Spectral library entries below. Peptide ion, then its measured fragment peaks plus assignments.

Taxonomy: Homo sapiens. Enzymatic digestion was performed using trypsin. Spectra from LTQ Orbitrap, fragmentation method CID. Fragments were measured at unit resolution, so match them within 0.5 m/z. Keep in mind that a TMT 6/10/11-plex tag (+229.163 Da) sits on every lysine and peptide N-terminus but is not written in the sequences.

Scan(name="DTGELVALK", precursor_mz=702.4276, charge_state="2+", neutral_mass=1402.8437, ions={844.42: (100, "b6"), 1245.67: 89, 560.32: (89, "y3"), 1246.67: 83, 693.57: (82, "precursor-H2O^2"), 632.20: (75, "b4"), 745.31: (75, "b5"), 376.18: (69, "y1"), 881.62: 66, 915.45: (65, "b7"), 489.24: (56, "y2"), 659.34: (53, "y4"), 345.14: (53, "b1"), 1059.61: (53, "y8"), 772.41: (51, "y5"), 734.22: 48, 1076.61: 47, 1028.54: (46, "b8"), 680.63: 43, 230.17: 38, 1247.66: 37, 882.51: 36, 686.36: 34, 606.05: 26, 735.53: 25, 1174.64: 22, 343.23: 22, 617.42: 22, 1005.43: 22, 863.35: 21, 958.55: (21, "y7"), 588.17: 21, 685.63: 21, 671.70: 21, 901.55: (20, "y6"), 672.47: 18, 670.16: 17, 561.41: (17, "y3 isotope"), 916.44: (17, "b7 isotope"), 817.36: 16, 400.23: 16, 1029.47: (15, "b8 isotope"), 785.01: 14, 446.21: (14, "b2"), 471.27: (14, "y2-H2O"), 934.25: 14, 959.47: (14, "y7 isotope"), 301.17: 13, 845.60: (13, "b6 isotope"), 604.13: 13, 746.45: (13, "b5 isotope"), 681.76: 13, 816.34: 12, 717.03: 12, 503.17: (12, "b3"), 542.27: (12, "y3-H2O"), 660.31: (12, "y4 isotope"), 895.32: 12, 1060.66: (12, "y8 isotope"), 1175.66: 11, 734.85: 11, 633.36: (11, "b4 isotope"), 329.19: 11, 418.11: (11, "a2")})
P(correct): 99%

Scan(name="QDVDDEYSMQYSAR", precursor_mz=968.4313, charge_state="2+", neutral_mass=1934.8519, ions={1134.46: (100, "y9"), 1249.49: (63, "y10"), 802.26: (57, "b5"), 687.34: (51, "b4"), 1463.61: (46, "y12"), 473.17: (45, "b2"), 1777.83: 35, 931.25: (27, "b6"), 959.64: (24, "precursor-H2O^2"), 1005.52: (23, "y8"), 1578.50: (22, "y13"), 1364.58: (19, "y11"), 1778.74: 17, 1094.40: (14, "b7"), 842.33: (11, "y7"), 802.89: 10, 1440.59: (10, "b10"), 1163.52: (9, "b8-H2O"), 1464.53: (9, "y12 isotope"), 1250.38: (8, "y10 isotope"), 1135.57: (8, "y9 isotope"), 1779.53: 8, 572.19: (8, "b3"), 1312.50: (7, "b9"), 1441.59: (7, "b10 isotope"), 1181.40: (7, "b8"), 358.10: (6, "b1"), 1003.49: 6, 946.51: 5, 1294.55: (5, "b9-H2O"), 1251.49: 5, 889.13: 5, 705.42: 5, 803.71: 4, 871.53: 4, 1231.75: 4, 1066.50: (4, "a7"), 1603.62: (4, "b11"), 1759.84: 4, 755.44: (4, "y6"), 1445.45: (4, "y12-H2O"), 950.99: 4, 1579.56: (4, "y13 isotope"), 948.16: 4, 1688.71: 4, 833.44: 3, 1117.31: (3, "y9-NH3"), 1707.00: 3, 544.44: 3, 1365.37: 3, 828.12: 3, 1304.53: 3, 933.33: 3, 1465.88: 3, 1761.85: (3, "b13"), 688.29: (3, "b4 isotope"), 815.92: 3, 1164.40: 3, 496.35: (3, "y4"), 947.26: 3, 591.51: 3, 801.15: 3, 834.82: 2, 1219.64: 2})
P(correct): 99%

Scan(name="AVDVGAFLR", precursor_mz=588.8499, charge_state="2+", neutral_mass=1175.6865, ions={662.45: (100, "y6"), 515.18: (88, "b3"), 889.41: (24, "b7"), 742.38: (24, "b6"), 1018.47: 19, 1019.48: 15, 1002.49: (12, "b8"), 301.17: (9, "b1"), 876.52: (8, "y8"), 777.40: (8, "y7"), 516.28: (8, "b3 isotope"), 418.09: 8, 947.50: 7, 563.27: (6, "y5"), 579.82: (6, "precursor-H2O^2"), 400.13: (6, "b2"), 466.29: 6, 1020.65: 5, 671.48: (5, "b5"), 567.86: 4, 672.45: 4, 230.03: 4, 376.09: 4, 372.14: (4, "a2"), 890.48: (3, "b7 isotope"), 1003.72: 3, 659.29: 3, 614.31: (3, "b4"), 271.17: (3, "y2-NH3"), 514.16: 3, 861.42: (3, "a7"), 661.69: 3, 664.24: 2, 1001.37: 2, 644.70: 2, 273.23: (2, "a1"), 833.45: 2, 583.32: 2, 445.32: 2, 175.04: 2, 578.50: 2, 743.51: (2, "b6 isotope"), 417.18: 2, 580.91: 2, 450.76: 2, 665.60: 2, 465.59: 1, 582.31: 1, 714.43: 1, 645.56: 1, 778.58: (1, "y7 isotope"), 834.51: 1, 447.44: 1, 448.40: 1, 435.22: 1, 573.98: 1, 577.38: 1, 974.34: 1, 343.98: 1, 517.40: 1, 550.11: 1, 1022.31: 1, 804.89: 1, 670.48: 1})
P(correct): 99%

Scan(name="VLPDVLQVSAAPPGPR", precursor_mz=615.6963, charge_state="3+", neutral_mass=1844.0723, ions={662.04: (100, "b11^2"), 523.20: (60, "y5"), 547.42: (45, "b8^2"), 433.80: (25, "b6^2"), 753.58: (24, "b5"), 594.26: (21, "y6"), 497.92: (19, "b7^2"), 590.96: (17, "b9^2"), 524.33: (15, "y5 isotope"), 581.90: (14, "b9-H2O^2"), 752.30: (14, "y8"), 626.45: (11, "b10^2"), 665.44: (10, "y7"), 866.44: (5, "b6"), 595.27: (4, "y6 isotope"), 851.37: (4, "y9"), 994.53: (3, "b7"), 242.17: 3, 377.17: 2, 608.61: 2, 867.49: (2, "b6 isotope"), 442.31: 2, 601.03: 2, 995.62: (2, "b7 isotope"), 490.32: 2, 573.22: 1, 297.12: 1, 731.06: 1, 654.53: 1, 426.24: 1, 660.69: 1, 582.86: 1})
P(correct): 99%

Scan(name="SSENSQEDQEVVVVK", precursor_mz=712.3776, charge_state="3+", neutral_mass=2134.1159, ions={781.72: (100, "b12^2"), 880.83: (85, "b14^2"), 831.47: 84, 732.14: (46, "b11^2"), 475.35: (46, "y2"), 682.58: (41, "b10^2"), 376.20: (34, "y1"), 830.67: (33, "b13^2"), 574.31: (26, "y3"), 673.49: (21, "y4"), 575.34: (10, "y3 isotope"), 476.32: (8, "y2 isotope"), 377.20: (8, "y1 isotope"), 674.51: (8, "y4 isotope"), 772.51: (7, "y5"), 773.56: (4, "y5 isotope"), 599.23: 4, 722.95: (3, "b11-H2O^2"), 723.61: 3, 991.39: (2, "b7"), 556.29: (2, "y3-H2O"), 833.17: 2, 882.91: 2, 457.24: 2, 1364.59: 2, 783.84: 2, 684.35: 2, 733.94: 2, 477.12: 2, 576.36: 1, 557.24: 1, 680.19: 1, 862.26: 1, 675.46: 1, 1106.41: (1, "b8"), 724.32: 1, 822.37: 1, 1107.41: 1, 992.39: (1, "b7 isotope"), 1363.52: (1, "b10"), 617.66: 1, 230.21: 1})
P(correct): 99%